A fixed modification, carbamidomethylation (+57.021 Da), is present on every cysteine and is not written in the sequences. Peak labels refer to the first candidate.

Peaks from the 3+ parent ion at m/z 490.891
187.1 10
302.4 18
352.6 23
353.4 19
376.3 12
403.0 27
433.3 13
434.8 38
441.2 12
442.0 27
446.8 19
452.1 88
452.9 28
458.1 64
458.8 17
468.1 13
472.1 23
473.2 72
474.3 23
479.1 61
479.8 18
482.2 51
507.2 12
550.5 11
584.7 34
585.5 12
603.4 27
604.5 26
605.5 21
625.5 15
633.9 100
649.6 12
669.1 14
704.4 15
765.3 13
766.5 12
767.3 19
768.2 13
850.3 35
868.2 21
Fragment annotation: 376.3: y3 +NSR, 603.4: y5 +LN, 302.4: y5(2+), 704.4: y6 +T, 352.6: y6(2+), 187.1: b2 +SV, 468.1: b4 +S(+79.97)N, 767.3: b7 +EGL, 868.2: b8 +T, 434.8: b8(2+), 473.2: y4-NH3, 633.9: y11-H2O(2+), 482.2: b9-H2O(2+), 458.1: p-H3PO4(3+), 474.3: y4-NH3 13C
Peptide call: SVS(+79.97)NEGLTLNNSR
Reliability: leaning
Other candidates: S(+79.97)VSNEGLTLNNSR (doubtful)
Too few site-determining ions to place the modification firmly.
Protein: Calmodulin-regulated spectrin-associated protein 2 (Camsap2, Q8C1B1); Protein positions: 437-449; Taxon: Mus musculus; Precursor neutral mass: 1469.651 Da

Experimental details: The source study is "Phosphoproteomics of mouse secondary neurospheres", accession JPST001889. The sample material stems from Mus musculus. The sample: material: secondary neurospheres (neural stem cells). The sample was digested using trypsin. Instrument: LTQ Orbitrap. Fragment tolerance: 0.5 m/z.